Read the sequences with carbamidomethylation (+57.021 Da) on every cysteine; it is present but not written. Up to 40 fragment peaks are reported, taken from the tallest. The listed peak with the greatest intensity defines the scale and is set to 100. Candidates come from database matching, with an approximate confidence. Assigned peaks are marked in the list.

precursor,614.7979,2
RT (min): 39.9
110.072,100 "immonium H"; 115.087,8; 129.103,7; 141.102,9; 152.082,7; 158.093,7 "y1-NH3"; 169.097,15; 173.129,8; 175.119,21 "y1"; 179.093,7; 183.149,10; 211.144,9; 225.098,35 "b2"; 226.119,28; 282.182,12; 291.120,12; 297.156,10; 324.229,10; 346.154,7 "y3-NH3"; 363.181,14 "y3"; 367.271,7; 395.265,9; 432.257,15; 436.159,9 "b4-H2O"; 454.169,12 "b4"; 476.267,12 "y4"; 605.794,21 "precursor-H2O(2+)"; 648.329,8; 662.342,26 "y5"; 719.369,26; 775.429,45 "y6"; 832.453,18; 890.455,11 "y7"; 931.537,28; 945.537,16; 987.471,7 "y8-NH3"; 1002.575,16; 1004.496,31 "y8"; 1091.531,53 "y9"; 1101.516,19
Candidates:
1. HSNDIWIMGR (99%)
Mods: none | Monoisotopic mass: 1227.5819 Da | Error: -0.5 ppm | Bonds covered: 8 of 9 | Observed mass: 1227.581 Da | Residues whose order the peaks leave open: M8-G9

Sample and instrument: The biological source of the sample is Homo sapiens. Tandem mass spectra were obtained by HCD.